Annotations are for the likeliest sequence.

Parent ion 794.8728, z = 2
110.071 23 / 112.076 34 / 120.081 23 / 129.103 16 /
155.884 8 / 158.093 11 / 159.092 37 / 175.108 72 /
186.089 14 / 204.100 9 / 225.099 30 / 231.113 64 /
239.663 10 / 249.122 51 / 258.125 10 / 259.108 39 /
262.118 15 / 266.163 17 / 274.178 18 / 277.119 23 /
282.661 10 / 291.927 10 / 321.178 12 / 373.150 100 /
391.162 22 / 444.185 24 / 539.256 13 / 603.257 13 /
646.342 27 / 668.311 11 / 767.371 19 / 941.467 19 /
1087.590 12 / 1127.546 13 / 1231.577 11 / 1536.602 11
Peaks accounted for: -
Candidate: unidentified

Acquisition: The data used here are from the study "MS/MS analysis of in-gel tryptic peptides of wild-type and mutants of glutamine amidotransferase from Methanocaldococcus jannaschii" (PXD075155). Organism: Methanocaldococcus jannaschii. Purified protein run on 12% SDS-PAGE, band cut out, reduced with DTT, in-gel trypsin digestion, C18 desalting; nanoLC (PepMap C18, 25 cm) Q Exactive HF, positive mode, data-dependent top-15 HCD MS/MS. Conditions of this sample: material: purified recombinant glutamine amidotransferase, in-gel tryptic peptides; genotype: D110N substitution. Proteins were cut into peptides with trypsin. Acquisition instrument: Q Exactive HF.